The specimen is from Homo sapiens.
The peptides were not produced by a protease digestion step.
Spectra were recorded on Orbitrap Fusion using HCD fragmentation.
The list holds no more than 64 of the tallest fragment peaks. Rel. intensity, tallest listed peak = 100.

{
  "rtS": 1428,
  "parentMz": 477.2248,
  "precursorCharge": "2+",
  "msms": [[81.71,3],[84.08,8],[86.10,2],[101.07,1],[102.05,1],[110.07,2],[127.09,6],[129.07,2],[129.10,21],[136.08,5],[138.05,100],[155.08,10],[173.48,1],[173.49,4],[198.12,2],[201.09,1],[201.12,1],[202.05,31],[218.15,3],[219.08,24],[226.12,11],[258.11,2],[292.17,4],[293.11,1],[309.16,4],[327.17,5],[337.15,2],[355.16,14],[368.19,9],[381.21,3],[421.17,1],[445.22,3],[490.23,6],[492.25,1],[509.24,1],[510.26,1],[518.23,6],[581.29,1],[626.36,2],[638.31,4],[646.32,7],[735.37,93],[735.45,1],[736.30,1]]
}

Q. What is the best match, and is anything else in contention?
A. AM[Oxidation]PGAEYKA
Probability correct: 0.99

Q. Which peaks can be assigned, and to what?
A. y2 (218.15) | y3 (381.21) | y4 (510.26) | y5 (581.29) | y6 (638.31) | y7 (735.37) | y7++ (368.19) | b2 (219.08) | b7 (736.30) | y2-NH3 (201.12) | y4-H2O (492.25) | b2-CH4SO (155.08) | b4-CH4SO (309.16) | b6-CH4SO (509.24) | precursor-CH4SO++ (445.22) | PGA internal (226.12) | GAE internal (258.11) | PGAE internal (355.16) | GAEY internal (421.17) | PGAEY internal (518.23) | PGAEYK internal (646.32) | imm. K-NH3 (84.08) | imm. E (102.05) | imm. Y (136.08)